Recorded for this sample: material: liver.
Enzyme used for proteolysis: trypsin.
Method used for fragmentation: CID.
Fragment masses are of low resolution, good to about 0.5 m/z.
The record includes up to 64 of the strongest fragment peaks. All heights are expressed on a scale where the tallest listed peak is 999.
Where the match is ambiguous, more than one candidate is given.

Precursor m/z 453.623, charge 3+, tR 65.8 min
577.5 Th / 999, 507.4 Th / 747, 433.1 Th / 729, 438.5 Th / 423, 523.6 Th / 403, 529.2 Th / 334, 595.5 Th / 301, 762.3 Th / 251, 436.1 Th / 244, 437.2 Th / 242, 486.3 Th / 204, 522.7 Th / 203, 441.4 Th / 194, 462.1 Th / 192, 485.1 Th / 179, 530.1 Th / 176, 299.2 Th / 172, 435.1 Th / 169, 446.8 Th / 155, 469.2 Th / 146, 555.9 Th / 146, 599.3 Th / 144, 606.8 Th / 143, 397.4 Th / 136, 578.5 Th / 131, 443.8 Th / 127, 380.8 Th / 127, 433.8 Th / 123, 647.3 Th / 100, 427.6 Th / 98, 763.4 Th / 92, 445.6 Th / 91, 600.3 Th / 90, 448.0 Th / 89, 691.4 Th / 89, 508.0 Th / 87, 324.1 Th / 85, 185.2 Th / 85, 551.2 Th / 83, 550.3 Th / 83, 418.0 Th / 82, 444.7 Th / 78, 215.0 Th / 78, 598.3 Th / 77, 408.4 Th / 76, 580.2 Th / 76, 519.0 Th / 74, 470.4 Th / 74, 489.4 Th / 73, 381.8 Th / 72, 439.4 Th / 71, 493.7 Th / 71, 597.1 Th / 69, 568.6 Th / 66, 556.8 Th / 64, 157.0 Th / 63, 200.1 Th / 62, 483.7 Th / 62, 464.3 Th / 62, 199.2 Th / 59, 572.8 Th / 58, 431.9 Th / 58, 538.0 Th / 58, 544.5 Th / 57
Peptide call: [Carbamidomethyl]-RALAQYLLLLK, probability 70%
Peak assignments: 299.2 [b(5)^2], 380.8 [b(6)^2], 445.6 [y(7)^2], 469.2 [b(4)], 486.3 [y(4)], 493.7 [b(8)^2], 538.0 [y(9)^2], 550.3 [b(9)^2], 597.1 [b(5)], 599.3 [y(5)], 606.8 [b(10)^2], 762.3 [y(6)], 763.4 [y(6) 13C]